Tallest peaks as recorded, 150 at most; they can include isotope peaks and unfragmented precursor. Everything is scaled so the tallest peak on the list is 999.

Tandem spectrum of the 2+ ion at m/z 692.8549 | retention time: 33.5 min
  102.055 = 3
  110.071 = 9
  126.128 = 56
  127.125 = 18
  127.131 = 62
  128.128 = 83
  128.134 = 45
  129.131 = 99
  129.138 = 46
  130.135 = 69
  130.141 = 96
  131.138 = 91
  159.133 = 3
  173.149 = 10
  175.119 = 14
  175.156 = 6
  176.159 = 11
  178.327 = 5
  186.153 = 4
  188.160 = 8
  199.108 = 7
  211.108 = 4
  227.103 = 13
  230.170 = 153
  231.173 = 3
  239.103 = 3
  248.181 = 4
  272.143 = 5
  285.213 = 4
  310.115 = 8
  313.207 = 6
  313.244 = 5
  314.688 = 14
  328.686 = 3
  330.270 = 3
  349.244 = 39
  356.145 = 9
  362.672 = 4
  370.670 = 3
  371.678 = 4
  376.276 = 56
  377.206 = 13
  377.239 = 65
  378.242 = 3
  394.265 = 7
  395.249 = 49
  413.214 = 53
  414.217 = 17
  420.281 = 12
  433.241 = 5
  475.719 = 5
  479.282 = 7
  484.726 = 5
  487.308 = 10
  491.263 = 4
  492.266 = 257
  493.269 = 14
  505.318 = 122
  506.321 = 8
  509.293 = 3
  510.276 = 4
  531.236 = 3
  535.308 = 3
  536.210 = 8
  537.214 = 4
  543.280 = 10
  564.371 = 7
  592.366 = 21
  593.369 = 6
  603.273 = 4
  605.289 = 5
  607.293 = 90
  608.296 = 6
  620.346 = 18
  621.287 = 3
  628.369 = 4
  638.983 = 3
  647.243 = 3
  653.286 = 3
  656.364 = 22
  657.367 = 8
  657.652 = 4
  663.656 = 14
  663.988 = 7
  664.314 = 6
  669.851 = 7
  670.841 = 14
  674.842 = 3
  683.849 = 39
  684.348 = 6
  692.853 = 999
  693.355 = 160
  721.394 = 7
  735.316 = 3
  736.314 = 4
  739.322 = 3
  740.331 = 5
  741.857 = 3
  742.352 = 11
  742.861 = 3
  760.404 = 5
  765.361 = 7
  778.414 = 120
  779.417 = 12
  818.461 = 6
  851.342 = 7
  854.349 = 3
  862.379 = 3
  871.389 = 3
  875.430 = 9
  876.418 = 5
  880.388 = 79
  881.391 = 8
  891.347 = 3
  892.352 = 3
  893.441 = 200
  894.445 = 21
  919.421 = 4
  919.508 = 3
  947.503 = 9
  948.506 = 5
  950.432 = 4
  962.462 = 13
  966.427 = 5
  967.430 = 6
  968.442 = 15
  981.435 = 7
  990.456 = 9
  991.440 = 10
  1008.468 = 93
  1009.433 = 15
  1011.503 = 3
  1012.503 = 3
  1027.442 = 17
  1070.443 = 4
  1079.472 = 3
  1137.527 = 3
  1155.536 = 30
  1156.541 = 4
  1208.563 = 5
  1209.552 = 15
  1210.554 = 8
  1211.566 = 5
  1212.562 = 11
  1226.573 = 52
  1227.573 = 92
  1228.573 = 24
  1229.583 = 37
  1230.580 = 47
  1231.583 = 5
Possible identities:
1) (tmt)-FN(deam)DGTDEK(tmt) 0.99
Modified residues: a TMT 6/10/11-plex tag on the N-terminus, deamidation on N2 and a TMT 6/10/11-plex tag on K8
Chemical formula: C54[13C]8H95N11[15N]2O22
Calculated mass: 1383.6924 Da
Precursor error: +2.1 ppm
Intensity explained: 77%
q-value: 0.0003
Source protein: ATP synthase F(1) complex subunit alpha, mitochondrial (Atp5f1a, Q03265)
Location: 232-239
Organism: Mus musculus
Precursor neutral mass: 1383.695 Da
Order not shown by the fragments: none
Fragment ions: 102.055 -> imm E, 126.128 -> reporter ion, 127.125 -> reporter ion, 127.131 -> reporter ion, 128.128 -> reporter ion, 128.134 -> reporter ion, 129.131 -> reporter ion, 129.138 -> reporter ion, 130.135 -> reporter ion, 130.141 -> reporter ion, 131.138 -> reporter ion, 230.170 -> intact tag, 231.173 -> intact tag 13C, 349.244 -> a1, 376.276 -> y1, 377.239 -> b1, 378.242 -> b1 13C, 487.308 -> y2-H2O, 492.266 -> b2, 493.269 -> b2 13C, 505.318 -> y2, 506.321 -> y2 13C, 607.293 -> b3, 608.296 -> b3 13C, 620.346 -> y3, 664.314 -> b4, 683.849 -> parent-H2O++, 684.348 -> parent-H2O++ 13C, 692.853 -> parent++, 693.355 -> parent++ 13C, 721.394 -> y4, 760.404 -> y5-H2O, 765.361 -> b5, 778.414 -> y5, 779.417 -> y5 13C, 862.379 -> b6-H2O, 875.430 -> y6-H2O, 876.418 -> y6-NH3, 880.388 -> b6, 881.391 -> b6 13C, 893.441 -> y6, 894.445 -> y6 13C, 981.435 -> a7, 990.456 -> y7-H2O, 1008.468 -> y7, 1009.433 -> b7

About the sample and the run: organism=Mus musculus. Experimental condition: strain: C57BL/6J; material: quadriceps muscle; extract: TiO2 phosphopeptide enrichment (acetyl-lysine flow-through); sex: male; mixed groups: young, aged, aged + Corylin, pooled reference. The protease used was trypsin. Spectra from Orbitrap Fusion Lumos.